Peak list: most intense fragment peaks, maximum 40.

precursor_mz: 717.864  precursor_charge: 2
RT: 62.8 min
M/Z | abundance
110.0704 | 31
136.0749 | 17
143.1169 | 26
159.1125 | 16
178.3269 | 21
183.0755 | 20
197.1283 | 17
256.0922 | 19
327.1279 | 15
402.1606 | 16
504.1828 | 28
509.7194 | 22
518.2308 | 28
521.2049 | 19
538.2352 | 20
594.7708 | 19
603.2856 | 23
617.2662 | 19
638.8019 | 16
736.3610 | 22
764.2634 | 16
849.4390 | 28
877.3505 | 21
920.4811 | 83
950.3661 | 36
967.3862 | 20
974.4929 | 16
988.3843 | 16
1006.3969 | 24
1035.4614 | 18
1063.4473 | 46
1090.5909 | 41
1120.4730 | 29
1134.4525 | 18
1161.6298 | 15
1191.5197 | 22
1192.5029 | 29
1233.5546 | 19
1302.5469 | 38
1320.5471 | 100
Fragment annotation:
736.3610: y6
849.4390: y7 +L
920.4811: y8 +A
1090.5909: y10 +GI
1161.6298: y11 +A
402.1606: b5
256.0922: b3-H2O
327.1279: b4-H2O
Leading candidate: DASAGIALNDNFVK
Confidence: highly likely
Other contenders: nothing close
Mods: none
Formula: C62H99N17O22
Explained intensity: 23%
Backbone bonds with an ion: 6 of 13
Order taken from the database: D1-S3, N9-K14

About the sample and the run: Organisms in this study: Yarrowia lipolytica and Rhodotorula toruloides. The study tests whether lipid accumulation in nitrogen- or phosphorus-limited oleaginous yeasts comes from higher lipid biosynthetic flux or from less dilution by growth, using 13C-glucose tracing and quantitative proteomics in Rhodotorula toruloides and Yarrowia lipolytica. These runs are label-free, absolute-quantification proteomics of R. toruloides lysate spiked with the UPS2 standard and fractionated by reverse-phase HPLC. Experimental condition: strain: IFO0880; material: cells; method: label-free data-dependent acquisition, Orbitrap Fusion Lumos. Digestion enzyme: trypsin. The fragments were produced by HCD.